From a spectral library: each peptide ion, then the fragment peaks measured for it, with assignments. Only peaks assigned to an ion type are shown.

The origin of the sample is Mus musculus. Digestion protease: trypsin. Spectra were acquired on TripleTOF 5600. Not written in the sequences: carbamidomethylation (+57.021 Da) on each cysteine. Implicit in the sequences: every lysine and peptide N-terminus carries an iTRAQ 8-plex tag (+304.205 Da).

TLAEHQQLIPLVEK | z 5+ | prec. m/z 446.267
(110.070,68) <immonium H>
(183.147,76) <IP-CO internal>
(211.142,42) <IP internal>
(266.125,19) <HQ internal>
(310.212,16) <PLV internal>
(388.246,31) <y4-NH3++>
(406.254,41) <b1>
(451.316,61) <y1>
(519.339,24) <b2>
(547.795,23) <b7-H2O++>
(562.352,25) <y2-H2O>
(580.357,50) <y2>
(590.380,46) <b3>
(613.349,44) <b8++>
(679.417,23) <y3>
(701.425,16) <b4-H2O>
(719.424,100) <b4>
(856.486,39) <b5>
(956.548,18) <a6>
(984.545,66) <b6>
(1095.561,23) <b7-NH3>
(1112.592,98) <b7>
Chance of being right: 99%

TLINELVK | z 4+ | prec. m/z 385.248
(102.056,10) <immonium E>
(305.213,23) <whole tag>
(357.178,14) <INE internal>
(388.251,65) <y4-NH3++>
(406.262,42) <b1>
(451.316,100) <y1>
(491.344,19) <a2>
(501.336,30) <b2-H2O>
(519.345,69) <b2>
(550.395,17) <y2>
(604.438,8) <a3>
(632.429,24) <b3>
(746.469,19) <b4>
Chance of being right: 99%

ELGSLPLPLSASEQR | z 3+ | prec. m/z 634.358
(158.095,17) <y1-NH3>
(175.120,34) <y1>
(303.179,26) <y2>
(305.213,18) <whole tag>
(434.256,69) <b1>
(519.256,14) <y4>
(547.335,15) <b2>
(590.283,14) <y5>
(604.358,35) <b3>
(673.379,93) <b4-H2O>
(677.322,66) <y6>
(691.393,58) <b4>
(786.466,21) <b5-H2O>
(790.406,21) <y7>
(804.473,53) <b5>
(887.459,100) <y8>
(1014.608,13) <b7>
(1097.604,23) <y10>
Chance of being right: 99%

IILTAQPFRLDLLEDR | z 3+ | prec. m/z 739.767
(175.121,100) <y1>
(199.182,24) <IL-CO internal>
(227.178,18) <IL internal>
(290.145,41) <y2>
(305.216,33) <whole tag>
(390.298,20) <a1>
(418.293,91) <b1>
(531.389,29) <b2>
(629.344,18) <PFRLD internal>
(644.470,21) <b3>
(645.350,26) <y5>
(727.501,18) <b4-H2O>
(745.520,19) <b4>
(760.391,24) <y6>
(873.478,19) <y7>
(900.491,22) <y15++>
(1256.675,50) <y10-NH3>
(1273.685,19) <y10>
(1573.852,19) <y13>
(1686.920,26) <y14>
Chance of being right: 99%

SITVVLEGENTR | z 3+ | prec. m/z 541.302
(158.092,8) <y1-NH3>
(175.118,20) <y1>
(215.139,7) <IT internal>
(243.133,7) <LE internal>
(259.138,7) <y2-NH3>
(276.167,7) <y2>
(305.212,9) <whole tag>
(373.184,10) <y3-NH3>
(390.209,16) <y3>
(392.240,48) <b1>
(477.328,9) <a2>
(487.315,14) <b2-H2O>
(505.322,24) <b2>
(559.247,6) <y5-NH3>
(576.271,65) <y5>
(588.362,100) <b3-H2O>
(606.373,65) <b3>
(677.444,9) <a4>
(687.310,9) <y6-H2O>
(687.425,17) <b4-H2O>
(705.311,53) <y6>
(705.440,48) <b4>
(804.501,23) <b5>
(818.398,60) <y7>
(917.472,15) <y8>
Chance of being right: 99%